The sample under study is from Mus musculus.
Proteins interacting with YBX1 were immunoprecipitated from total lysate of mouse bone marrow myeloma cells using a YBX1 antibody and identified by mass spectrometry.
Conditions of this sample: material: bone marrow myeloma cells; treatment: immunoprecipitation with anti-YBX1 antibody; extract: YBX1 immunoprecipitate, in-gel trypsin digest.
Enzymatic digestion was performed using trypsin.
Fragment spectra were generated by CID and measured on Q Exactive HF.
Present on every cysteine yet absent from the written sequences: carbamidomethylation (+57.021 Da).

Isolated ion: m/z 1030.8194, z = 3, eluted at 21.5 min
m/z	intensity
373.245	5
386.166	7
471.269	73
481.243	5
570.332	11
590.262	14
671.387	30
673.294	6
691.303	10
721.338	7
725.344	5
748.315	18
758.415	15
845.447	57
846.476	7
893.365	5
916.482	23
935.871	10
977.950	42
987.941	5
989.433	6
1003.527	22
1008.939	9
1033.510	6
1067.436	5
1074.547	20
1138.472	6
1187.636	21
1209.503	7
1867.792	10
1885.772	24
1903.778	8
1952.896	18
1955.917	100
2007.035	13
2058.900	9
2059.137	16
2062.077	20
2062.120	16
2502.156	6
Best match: AGCSTITDSSSAASTSSSSSAIASASSTVPAGAR - fairly confident
Molecular formula: C120H204N38O55S | Precursor error: +10.0 ppm | Backbone bonds with an ion: 15 of 33 | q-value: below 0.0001 | Source protein: E3 ubiquitin-protein ligase TRIP12 (Trip12, G5E870) | Location: 188-221 | Protein's organism: Mus musculus | Order taken from the database: A1-I6, D8-S9, S14-A21, P30-R34
Fragment matches:
y5: 471.269
y6: 570.332
b6: 590.262
y7: 671.387
b7-18: 673.294
b7: 691.303
y8: 758.415
y9: 845.447
b9: 893.365
y10: 916.482
y11: 1003.527
b11: 1067.436
y12: 1074.547
b12: 1138.472
y13: 1187.636
b13: 1209.503
b21-18: 1885.772
b21: 1903.778